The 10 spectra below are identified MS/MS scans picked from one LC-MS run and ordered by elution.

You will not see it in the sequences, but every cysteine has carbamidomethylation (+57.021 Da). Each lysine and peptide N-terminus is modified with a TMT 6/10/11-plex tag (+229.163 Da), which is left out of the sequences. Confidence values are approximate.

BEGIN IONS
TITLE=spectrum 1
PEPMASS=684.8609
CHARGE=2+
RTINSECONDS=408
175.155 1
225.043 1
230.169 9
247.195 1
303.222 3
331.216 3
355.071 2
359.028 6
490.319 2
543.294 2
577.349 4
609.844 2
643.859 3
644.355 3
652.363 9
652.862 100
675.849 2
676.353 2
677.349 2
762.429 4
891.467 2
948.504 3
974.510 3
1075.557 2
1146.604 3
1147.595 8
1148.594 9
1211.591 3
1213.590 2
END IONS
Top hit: TM[+15.9949]EGQSGGK
Match confidence: 0.90
Mods: oxidation on M2
Chemical formula: C50[13C]8H99N13[15N]2O20S
Precursor mass error: -3.5 ppm
Share of listed intensity explained: 69%
Backbone bonds with an ion: 5 of 8
Ions assigned:
230.169: intact tag
303.222: a(1)
331.216: b(1)
490.319: y(3)
543.294: b(3)-64
577.349: y(4)
652.862: precursor-64^2
675.849: precursor-18^2
676.353: precursor-17^2
762.429: y(6)
891.467: y(7)
974.510: y(8)-64

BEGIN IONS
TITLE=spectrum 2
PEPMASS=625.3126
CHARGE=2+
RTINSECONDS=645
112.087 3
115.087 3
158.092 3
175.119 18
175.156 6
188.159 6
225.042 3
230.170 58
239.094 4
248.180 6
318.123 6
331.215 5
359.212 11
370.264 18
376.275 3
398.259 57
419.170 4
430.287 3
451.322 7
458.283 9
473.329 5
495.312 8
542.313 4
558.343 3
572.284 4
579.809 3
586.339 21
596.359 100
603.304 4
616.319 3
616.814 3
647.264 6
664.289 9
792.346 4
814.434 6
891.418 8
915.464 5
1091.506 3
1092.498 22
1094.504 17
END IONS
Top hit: EVQPMTCR
Match confidence: 0.99
Mods: only the fixed ones
Chemical formula: C48[13C]4H89N14[15N]O16S2
Precursor mass error: -4.1 ppm
Share of listed intensity explained: 37%
Backbone bonds with an ion: 5 of 7
Ions assigned:
112.087: imm(R-17)
158.092: y(1)-17
175.119: y(1)
230.170: intact tag
318.123: y(2)-17
331.215: a(1)
359.212: b(1)
419.170: y(3)-17
430.287: a(2)
458.283: b(2)
558.343: a(3)
586.339: b(3)
647.264: y(5)-17
664.289: y(5)
792.346: y(6)
814.434: b(5)
891.418: y(7)

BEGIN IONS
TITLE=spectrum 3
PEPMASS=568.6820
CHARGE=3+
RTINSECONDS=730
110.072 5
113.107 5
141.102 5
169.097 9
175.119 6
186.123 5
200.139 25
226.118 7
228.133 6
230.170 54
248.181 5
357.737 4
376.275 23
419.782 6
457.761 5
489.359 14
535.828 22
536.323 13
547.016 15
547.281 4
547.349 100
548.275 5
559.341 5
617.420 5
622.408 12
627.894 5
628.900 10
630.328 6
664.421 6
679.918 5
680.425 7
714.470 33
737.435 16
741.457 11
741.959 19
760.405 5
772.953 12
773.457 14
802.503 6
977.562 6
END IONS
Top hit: M[+15.9949]APKPEVTK
Match confidence: 0.90
Mods: oxidation on M1
Chemical formula: C68[13C]12H137N14[15N]3O20S
Precursor mass error: -1.1 ppm
Share of listed intensity explained: 37%
Backbone bonds with an ion: 3 of 8
Ions assigned:
230.170: intact tag
376.275: y(1)
547.349: precursor-64^3
628.900: y(7)^2
664.421: y(8)^2

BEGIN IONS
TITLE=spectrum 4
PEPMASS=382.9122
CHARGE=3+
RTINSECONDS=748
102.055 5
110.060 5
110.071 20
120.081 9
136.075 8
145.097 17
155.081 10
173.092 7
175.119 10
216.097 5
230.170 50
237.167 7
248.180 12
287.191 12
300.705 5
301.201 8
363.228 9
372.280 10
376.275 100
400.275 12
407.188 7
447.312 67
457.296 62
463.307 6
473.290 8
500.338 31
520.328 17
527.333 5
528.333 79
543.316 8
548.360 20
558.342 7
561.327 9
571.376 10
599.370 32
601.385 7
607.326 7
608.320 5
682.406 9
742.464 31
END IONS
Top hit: GIGAATAK
Match confidence: 0.99
Mods: only the fixed ones
Chemical formula: C45[13C]8H93N11[15N]2O14
Precursor mass error: -2.3 ppm
Share of listed intensity explained: 72%
Backbone bonds with an ion: 7 of 7
Ions assigned:
145.097: int(AT-28)
155.081: int(AT-18)
173.092: int(AT)
230.170: intact tag
287.191: b(1)
372.280: a(2)
376.275: y(1)
400.275: b(2)
447.312: y(2)
457.296: b(3)
500.338: a(4)
528.333: b(4)
548.360: y(3)
571.376: a(5)
599.370: b(5)
601.385: y(4)-18
682.406: b(6)-18

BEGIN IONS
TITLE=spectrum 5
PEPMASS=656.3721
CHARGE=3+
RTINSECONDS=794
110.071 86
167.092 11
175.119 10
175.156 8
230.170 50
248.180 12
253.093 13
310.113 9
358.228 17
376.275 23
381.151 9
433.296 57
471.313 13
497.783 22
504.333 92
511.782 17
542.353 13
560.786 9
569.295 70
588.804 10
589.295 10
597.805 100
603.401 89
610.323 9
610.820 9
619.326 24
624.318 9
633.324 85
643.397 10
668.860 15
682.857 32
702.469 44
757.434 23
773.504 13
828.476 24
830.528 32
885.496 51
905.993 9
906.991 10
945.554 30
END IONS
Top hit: QIATNAGHDGAVVAGK
Match confidence: 0.99
Mods: only the fixed ones
Chemical formula: C79[13C]8H145N23[15N]2O26
Precursor mass error: -2.9 ppm
Share of listed intensity explained: 88%
Backbone bonds with an ion: 15 of 15
Ions assigned:
110.071: imm(H)
230.170: intact tag
253.093: int(HD)
310.113: int(GHD)
358.228: b(1)
376.275: y(1)
381.151: int(AGHD)
433.296: y(2)
471.313: b(2)
504.333: y(3)
511.782: b(8)^2
542.353: b(3)
560.786: b(9)-17^2
569.295: b(9)^2
588.804: b(10)-18^2
589.295: b(10)-17^2
597.805: b(10)^2
603.401: y(4)
624.318: b(11)-18^2
633.324: b(11)^2
643.397: b(4)
682.857: b(12)^2
702.469: y(5)
757.434: b(5)
773.504: y(6)
828.476: b(6)
830.528: y(7)
885.496: b(7)
945.554: y(8)

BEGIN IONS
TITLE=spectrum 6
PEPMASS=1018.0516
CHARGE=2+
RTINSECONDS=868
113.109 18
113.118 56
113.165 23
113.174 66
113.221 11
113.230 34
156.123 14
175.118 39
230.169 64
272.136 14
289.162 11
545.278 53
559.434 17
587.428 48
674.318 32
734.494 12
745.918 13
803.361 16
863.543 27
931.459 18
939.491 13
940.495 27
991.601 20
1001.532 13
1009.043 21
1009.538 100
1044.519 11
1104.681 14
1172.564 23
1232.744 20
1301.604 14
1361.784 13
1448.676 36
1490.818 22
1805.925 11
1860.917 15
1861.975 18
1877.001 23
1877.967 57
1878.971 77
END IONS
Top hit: KFEQLQEEQQNR
Match confidence: 0.99
Mods: only the fixed ones
Chemical formula: C82[13C]8H145N23[15N]2O28
Precursor mass error: -0.7 ppm
Share of listed intensity explained: 56%
Backbone bonds with an ion: 10 of 11
Ions assigned:
175.118: y(1)
230.169: intact tag
272.136: y(2)-17
289.162: y(2)
545.278: y(4)
559.434: a(1)
587.428: b(1)
674.318: y(5)
734.494: b(2)
745.918: b(8)^2
803.361: y(6)
863.543: b(3)
991.601: b(4)
1009.043: precursor-18^2
1009.538: precursor-17^2
1044.519: y(8)
1104.681: b(5)
1172.564: y(9)
1232.744: b(6)
1301.604: y(10)
1361.784: b(7)
1448.676: y(11)
1490.818: b(8)

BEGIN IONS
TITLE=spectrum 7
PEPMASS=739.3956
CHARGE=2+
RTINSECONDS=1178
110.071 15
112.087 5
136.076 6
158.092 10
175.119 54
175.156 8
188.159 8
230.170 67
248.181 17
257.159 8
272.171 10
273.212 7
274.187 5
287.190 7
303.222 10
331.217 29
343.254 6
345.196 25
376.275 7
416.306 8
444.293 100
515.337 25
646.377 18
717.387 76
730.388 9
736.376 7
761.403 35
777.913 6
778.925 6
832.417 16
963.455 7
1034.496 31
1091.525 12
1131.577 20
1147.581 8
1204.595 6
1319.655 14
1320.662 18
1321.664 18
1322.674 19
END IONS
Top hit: TIAMDGTDGLVR
Match confidence: 0.99
Mods: only the fixed ones
Chemical formula: C59[13C]4H109N16[15N]O21S
Precursor mass error: -2.9 ppm
Share of listed intensity explained: 58%
Backbone bonds with an ion: 8 of 11
Ions assigned:
112.087: imm(R-17)
158.092: y(1)-17
175.119: y(1)
230.170: intact tag
257.159: y(2)-17
274.187: y(2)
303.222: a(1)
331.217: b(1)
416.306: a(2)
515.337: b(3)
646.377: b(4)
717.387: y(7)
730.388: precursor-18^2
761.403: b(5)
832.417: y(8)
963.455: y(9)
1034.496: b(8)
1091.525: b(9)
1147.581: y(11)
1204.595: b(10)

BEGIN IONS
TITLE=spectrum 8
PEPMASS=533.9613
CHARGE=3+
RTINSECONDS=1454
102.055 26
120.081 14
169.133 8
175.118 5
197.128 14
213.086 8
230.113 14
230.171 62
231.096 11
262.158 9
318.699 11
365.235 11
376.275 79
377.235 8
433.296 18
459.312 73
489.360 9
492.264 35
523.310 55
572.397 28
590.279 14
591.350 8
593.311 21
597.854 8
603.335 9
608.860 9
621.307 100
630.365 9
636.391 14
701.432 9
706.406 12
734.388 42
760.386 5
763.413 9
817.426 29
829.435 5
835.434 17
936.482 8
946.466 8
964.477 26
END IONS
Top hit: FDEITEIM[+15.9949]K
Match confidence: 0.99
Mods: oxidation on M8
Chemical formula: C66[13C]8H120N12[15N]2O22S
Precursor mass error: -0.7 ppm
Share of listed intensity explained: 80%
Backbone bonds with an ion: 8 of 8
Ions assigned:
102.055: imm(E)
120.081: imm(F)
213.086: int(TE-18)
230.171: intact tag
231.096: int(TE)
262.158: y(2)^2
318.699: y(3)^2
376.275: y(1)
377.235: b(1)
459.312: y(2)-64
492.264: b(2)
523.310: y(2)
572.397: y(3)-64
593.311: a(3)
621.307: b(3)
636.391: y(3)
701.432: y(4)-64
734.388: b(4)
817.426: b(5)-18
835.434: b(5)
936.482: a(6)
946.466: b(6)-18
964.477: b(6)

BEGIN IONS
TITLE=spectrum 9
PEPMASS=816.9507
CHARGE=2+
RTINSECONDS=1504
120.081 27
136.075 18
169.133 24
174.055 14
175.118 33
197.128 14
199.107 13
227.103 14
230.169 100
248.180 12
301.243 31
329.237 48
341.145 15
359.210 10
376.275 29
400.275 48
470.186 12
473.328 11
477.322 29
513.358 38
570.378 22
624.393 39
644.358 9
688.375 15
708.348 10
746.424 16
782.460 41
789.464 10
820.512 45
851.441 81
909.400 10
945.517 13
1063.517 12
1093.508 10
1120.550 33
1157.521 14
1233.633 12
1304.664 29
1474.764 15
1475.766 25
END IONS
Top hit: VALGPDYPALMTR
Match confidence: 0.99
Mods: only the fixed ones
Chemical formula: C71[13C]4H122N17[15N]O20S
Precursor mass error: -2.4 ppm
Share of listed intensity explained: 57%
Backbone bonds with an ion: 7 of 12
Ions assigned:
136.075: imm(Y)
175.118: y(1)
230.169: intact tag
301.243: a(1)
329.237: b(1)
400.275: b(2)
513.358: b(3)
570.378: b(4)
688.375: y(6)
782.460: b(6)
851.441: y(7)
945.517: b(7)
1063.517: y(9)
1120.550: y(10)
1233.633: y(11)
1304.664: y(12)

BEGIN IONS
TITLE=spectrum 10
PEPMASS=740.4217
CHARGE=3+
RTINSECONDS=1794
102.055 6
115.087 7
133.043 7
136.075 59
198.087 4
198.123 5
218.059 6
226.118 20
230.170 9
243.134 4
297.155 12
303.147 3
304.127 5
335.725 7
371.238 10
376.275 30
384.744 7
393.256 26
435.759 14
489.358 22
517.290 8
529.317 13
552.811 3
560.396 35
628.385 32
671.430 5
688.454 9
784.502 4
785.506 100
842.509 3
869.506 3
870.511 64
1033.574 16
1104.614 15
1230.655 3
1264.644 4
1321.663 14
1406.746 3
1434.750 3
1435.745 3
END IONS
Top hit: GLEVIEYACGIPQALK
Match confidence: 0.99
Mods: only the fixed ones
Chemical formula: C95[13C]8H169N21[15N]2O28S
Precursor mass error: -0.2 ppm
Share of listed intensity explained: 88%
Backbone bonds with an ion: 12 of 15
Ions assigned:
102.055: imm(E)
133.043: imm(C(cam))
136.075: imm(Y)
198.123: int(PQ-28)
218.059: int(CG)
226.118: int(PQ)
230.170: intact tag
243.134: int(LE)
297.155: int(PQA)
376.275: y(1)
384.744: y(5)-17^2
393.256: y(5)^2
489.358: y(2)
529.317: b(3)
560.396: y(3)
628.385: b(4)
671.430: y(4)-17
688.454: y(4)
785.506: y(5)
870.511: b(6)
1033.574: b(7)
1104.614: b(8)
1264.644: b(9)
1321.663: b(10)
1406.746: a(11)
1434.750: b(11)
1435.745: b(11) 13C

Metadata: Taxon: Qipengyuania flava. Cells lysed in 8 M urea with sonication, reduced, alkylated and digested with trypsin; TMT labelled; high-pH reversed-phase fractionation into 18 fractions; nanoLC-MS/MS on a Q Exactive Plus with an EASY-nLC 1000. Conditions of this sample: strain: 21-3; genome: CP032228; material: cells; genotype: wild type; medium: 2216E marine broth in artificial seawater. The digesting enzyme was trypsin. These are HCD spectra acquired on Q Exactive Plus.